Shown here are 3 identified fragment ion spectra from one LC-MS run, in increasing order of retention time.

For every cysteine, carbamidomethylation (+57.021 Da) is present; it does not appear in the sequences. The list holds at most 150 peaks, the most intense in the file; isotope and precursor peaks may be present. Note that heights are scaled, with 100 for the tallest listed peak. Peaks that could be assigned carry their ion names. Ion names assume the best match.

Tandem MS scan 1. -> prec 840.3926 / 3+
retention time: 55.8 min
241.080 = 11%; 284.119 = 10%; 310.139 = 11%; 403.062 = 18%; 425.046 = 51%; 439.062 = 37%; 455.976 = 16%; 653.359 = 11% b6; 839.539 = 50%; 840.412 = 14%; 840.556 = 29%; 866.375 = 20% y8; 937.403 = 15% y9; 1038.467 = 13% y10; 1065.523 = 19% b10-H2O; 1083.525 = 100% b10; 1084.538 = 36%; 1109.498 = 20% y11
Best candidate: KPAEQVEETAPTEATATKEEEGSS (probable)
Monoisotopic mass: 2518.1559 Da; Explained intensity: 41%

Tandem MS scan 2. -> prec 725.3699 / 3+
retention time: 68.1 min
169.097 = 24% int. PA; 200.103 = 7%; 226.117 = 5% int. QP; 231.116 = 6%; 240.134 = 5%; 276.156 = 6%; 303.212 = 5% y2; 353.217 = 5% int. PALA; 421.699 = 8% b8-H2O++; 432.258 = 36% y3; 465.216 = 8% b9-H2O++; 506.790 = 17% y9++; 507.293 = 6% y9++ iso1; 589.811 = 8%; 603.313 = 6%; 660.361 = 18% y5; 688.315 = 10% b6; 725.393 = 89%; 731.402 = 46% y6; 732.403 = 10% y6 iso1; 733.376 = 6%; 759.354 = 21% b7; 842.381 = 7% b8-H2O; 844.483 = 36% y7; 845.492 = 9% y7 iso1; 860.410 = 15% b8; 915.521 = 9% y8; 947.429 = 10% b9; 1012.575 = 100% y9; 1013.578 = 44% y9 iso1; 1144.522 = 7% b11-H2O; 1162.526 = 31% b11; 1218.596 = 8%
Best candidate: KTDDVEATSSQPALALDERK (secure)
Monoisotopic mass: 2173.0863 Da; Explained intensity: 78%

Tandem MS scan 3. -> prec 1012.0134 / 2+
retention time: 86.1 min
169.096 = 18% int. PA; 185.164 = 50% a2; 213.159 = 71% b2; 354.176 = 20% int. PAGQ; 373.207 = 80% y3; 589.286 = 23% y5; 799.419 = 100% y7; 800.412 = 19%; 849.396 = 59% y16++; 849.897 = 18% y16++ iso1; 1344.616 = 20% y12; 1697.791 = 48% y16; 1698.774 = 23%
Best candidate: VILPAGQTEDAEPISEPEK (probable)
Monoisotopic mass: 2022.0157 Da; Explained intensity: 92%

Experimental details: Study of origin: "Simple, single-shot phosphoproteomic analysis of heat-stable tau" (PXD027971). The study covers Macaca mulatta and Rattus norvegicus. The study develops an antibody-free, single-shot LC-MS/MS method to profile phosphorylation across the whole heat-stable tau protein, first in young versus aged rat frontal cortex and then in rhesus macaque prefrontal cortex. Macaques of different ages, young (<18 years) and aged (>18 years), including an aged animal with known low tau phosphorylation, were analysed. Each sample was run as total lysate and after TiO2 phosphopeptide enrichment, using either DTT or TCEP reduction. Conditions of this sample: material: dorsolateral prefrontal cortex; time: 7 years of age; age group: young; extract: heat-stable fraction, total lysate (unenriched). Enzyme used for proteolysis: trypsin. Mass spectrometer used: Q Exactive.